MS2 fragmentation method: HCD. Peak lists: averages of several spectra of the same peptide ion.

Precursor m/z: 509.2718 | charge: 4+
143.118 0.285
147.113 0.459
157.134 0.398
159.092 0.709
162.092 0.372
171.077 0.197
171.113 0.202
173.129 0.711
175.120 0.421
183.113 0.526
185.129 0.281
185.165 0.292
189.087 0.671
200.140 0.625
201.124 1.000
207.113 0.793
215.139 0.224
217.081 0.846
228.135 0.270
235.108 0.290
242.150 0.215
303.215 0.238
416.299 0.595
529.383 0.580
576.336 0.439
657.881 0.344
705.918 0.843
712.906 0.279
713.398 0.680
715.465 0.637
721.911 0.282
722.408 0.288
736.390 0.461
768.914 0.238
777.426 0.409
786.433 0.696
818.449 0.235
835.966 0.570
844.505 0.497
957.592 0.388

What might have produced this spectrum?
FSEVEQNDKLEWLIRK (99%)

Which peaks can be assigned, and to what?
ion	m/z
int SE	217.081
a2	207.113
immonium W	159.092
y12++	786.433
y11-NH3++	713.398
int SE-CO	189.087
y5	715.465
y3-NH3++	200.140
y3	416.299
y4	529.383
y13++	835.966
y6	844.505
y1	147.113
y12-H2O++	777.426
y7	957.592
y10++	657.881
b2	235.108
y11++ isotope	722.408
y11++	721.911
y11-H2O++	712.906
y2	303.215

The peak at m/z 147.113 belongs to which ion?
m/z: 147.113 | Ion: y1 | Description: the last residue (K), charge 1+

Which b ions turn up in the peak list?
b2.

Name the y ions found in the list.
y1, y2, y3, y4, y5, y6, y7, y10, y11, y12 and y13.